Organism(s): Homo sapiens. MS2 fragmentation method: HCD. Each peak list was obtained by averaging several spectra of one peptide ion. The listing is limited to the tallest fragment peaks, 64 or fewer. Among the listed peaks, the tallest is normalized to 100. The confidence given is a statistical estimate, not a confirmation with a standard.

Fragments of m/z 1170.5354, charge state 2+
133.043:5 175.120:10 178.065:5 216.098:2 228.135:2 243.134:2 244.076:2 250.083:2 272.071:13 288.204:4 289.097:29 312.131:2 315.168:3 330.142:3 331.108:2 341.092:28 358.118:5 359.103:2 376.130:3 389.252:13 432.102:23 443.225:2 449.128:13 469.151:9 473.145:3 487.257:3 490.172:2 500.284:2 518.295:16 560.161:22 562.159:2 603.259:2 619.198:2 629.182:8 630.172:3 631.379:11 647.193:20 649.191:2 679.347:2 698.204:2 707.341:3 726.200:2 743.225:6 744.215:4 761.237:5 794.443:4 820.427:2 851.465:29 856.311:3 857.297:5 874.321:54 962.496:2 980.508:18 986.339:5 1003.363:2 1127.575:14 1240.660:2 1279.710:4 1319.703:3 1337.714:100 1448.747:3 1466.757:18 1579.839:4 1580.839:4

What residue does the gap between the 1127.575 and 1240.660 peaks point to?
Difference 113.085, in line with leucine or isoleucine (L/I) (residue mass 113.084).

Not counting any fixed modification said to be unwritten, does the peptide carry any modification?
Yes, cyclisation to pyroglutamate on E1, carbamidomethylation on C2 and carbamidomethylation on C3.

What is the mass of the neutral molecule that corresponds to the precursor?
2339.056 Da [(m/z − 1.00728) × 2].

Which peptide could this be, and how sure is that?
E(pyro)C(cam)C(cam)QSNLEPLFEGYIETLR (prob. 99%)

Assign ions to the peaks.
1337.714 y_11 | 874.321 b_7 | 289.097 int. C(cam)Q | 851.465 y_7 | 432.102 b_3 | 560.161 b_4 | 647.193 b_5 | 980.508 y_8 | 1466.757 y_12 | 518.295 y_4 | 1127.575 y_9 | 272.071 b_2 | 449.128 int. C(cam)C(cam)Q | 389.252 y_3 | 631.379 y_5 | 175.120 y_1 | 629.182 b_5-18 | 743.225 b_6-18 | 358.118 int. C(cam)QS-18 | 986.339 b_8-17 | 857.297 b_7-17 | 133.043 Imm-C(cam) | 761.237 b_6 | 744.215 b_6-17 | 288.204 y_2 | 1580.839 y_13 isotope | 794.443 y_6 | 1579.839 y_13 | 1319.703 y_11-18 | 707.341 int. PLFEGY | 487.257 int. EPLF | 630.172 b_5-17 | 330.142 int. QSN | 856.311 b_7-18 | 376.130 int. C(cam)QS | 1448.747 y_12-18 | 315.168 int. SNL | 1240.660 y_10 | 244.076 a_2 | 312.131 int. QSN-18 | 490.172 int. C(cam)QSN | 243.134 int. LE | 216.098 int. QS | 228.135 int. NL | 1003.363 b_8 | 619.198 a_5 | 443.225 int. QSNL | 962.496 y_8-18 | 500.284 y_4-18

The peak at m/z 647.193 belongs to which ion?
m/z: 647.193 | Ion: b_5 | Description: the first 5 residues (ECCQS), charge 1+